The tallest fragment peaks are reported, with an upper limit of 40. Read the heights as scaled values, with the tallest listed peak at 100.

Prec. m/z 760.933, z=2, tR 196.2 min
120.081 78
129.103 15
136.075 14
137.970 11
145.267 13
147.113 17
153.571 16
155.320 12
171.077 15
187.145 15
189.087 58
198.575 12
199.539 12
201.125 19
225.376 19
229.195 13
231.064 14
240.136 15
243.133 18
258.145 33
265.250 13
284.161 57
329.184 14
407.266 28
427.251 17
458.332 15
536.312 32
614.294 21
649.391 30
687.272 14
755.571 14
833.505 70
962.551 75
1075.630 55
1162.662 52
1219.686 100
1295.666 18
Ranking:
- STLGSLEALLEFLK (prob. 99%)
Modifications: none | Chemical formula: C70H117N15O22 | Intensity explained: 75% | Source protein: Eukaryotic translation initiation factor 5B (EIF5B, O60841) | Residues the ladder does not order: S1-T2, A8-L9, F12-L13
Peak labels:
120.081 78 Imm-F
129.103 15 y1-18
136.075 14 ?
137.970 11 ?
145.267 13 ?
147.113 17 y1
153.571 16 ?
155.320 12 ?
171.077 15 b2-18
187.145 15 ?
189.087 58 b2
198.575 12 ?
199.539 12 ?
201.125 19 SL internal
225.376 19 ?
229.195 13 ?
231.064 14 ?
240.136 15 LGS-18 internal
243.133 18 LE internal
258.145 33 LGS internal
265.250 13 ?
284.161 57 b3-18
329.184 14 ?
407.266 28 y3
427.251 17 LEAL internal
458.332 15 ?
536.312 32 y4
614.294 21 ?
649.391 30 y5
687.272 14 ?
755.571 14 ?
833.505 70 y7
962.551 75 y8
1075.630 55 y9
1162.662 52 y10
1219.686 100 y11
1295.666 18 ?

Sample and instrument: This one is from Homo sapiens. Sample details: material: cells. The technique used to fragment the peptides was HCD.